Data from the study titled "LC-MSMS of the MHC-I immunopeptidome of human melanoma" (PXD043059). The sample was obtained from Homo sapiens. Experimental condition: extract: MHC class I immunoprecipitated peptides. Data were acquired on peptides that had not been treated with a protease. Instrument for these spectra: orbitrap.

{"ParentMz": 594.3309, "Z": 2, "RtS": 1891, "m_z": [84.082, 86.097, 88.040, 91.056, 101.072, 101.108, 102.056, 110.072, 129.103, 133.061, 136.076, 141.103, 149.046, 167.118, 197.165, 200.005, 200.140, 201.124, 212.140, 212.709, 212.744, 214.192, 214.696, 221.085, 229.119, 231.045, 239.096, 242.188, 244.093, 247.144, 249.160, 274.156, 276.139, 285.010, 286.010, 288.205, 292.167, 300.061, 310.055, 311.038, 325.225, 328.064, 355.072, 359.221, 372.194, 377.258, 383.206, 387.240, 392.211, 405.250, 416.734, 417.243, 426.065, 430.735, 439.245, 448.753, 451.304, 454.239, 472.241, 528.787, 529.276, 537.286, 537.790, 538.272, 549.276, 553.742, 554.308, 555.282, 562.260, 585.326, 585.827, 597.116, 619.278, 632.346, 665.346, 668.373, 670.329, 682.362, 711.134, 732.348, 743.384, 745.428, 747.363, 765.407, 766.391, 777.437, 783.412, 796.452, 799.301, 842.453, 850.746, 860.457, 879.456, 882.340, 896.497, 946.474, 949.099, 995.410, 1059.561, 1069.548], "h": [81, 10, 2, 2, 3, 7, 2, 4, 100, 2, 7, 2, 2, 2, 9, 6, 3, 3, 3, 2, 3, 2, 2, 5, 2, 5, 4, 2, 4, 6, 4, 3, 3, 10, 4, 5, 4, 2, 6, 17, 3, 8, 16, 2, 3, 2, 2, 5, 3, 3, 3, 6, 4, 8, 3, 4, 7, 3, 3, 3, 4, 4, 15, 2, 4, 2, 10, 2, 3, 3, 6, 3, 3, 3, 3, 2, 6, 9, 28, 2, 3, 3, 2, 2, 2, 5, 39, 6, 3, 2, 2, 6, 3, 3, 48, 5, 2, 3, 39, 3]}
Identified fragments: y(2) at 288.205, y(3) at 417.243, y(4) at 554.308, y(5) at 682.362, y(6) at 783.412, y(6)++ at 392.211, y(7) at 896.497, y(7)++ at 448.753, y(8) at 1059.561, b(2) at 292.167, b(3) at 405.250, b(8)++ at 528.787, y(4)-NH3 at 537.286, y(5)-NH3 at 665.346, y(6)-H2O at 765.407, y(6)-NH3 at 766.391, y(6)-H2O++ at 383.206, b(2)-H2O at 274.156, b(3)-H2O at 387.240, a(1) at 101.108, a(3) at 377.258, parent-H2O++ at 585.326, parent-NH3++ at 585.827, immonium K-NH3 at 84.082, immonium L/I at 86.097, immonium Q at 101.072, immonium E at 102.056, immonium H at 110.072, immonium Y at 136.076
Suggested sequence: KYLTQHERI
How sure: 0.99
Calculated mass: 1186.6459 Da
Precursor mass error: +1.2 ppm
Bonds covered: 8 of 8
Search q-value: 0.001
Protein match: Zinc finger protein 473 (ZNF473, Q8WTR7)
Taxon: Homo sapiens
Precursor neutral mass: 1186.647 Da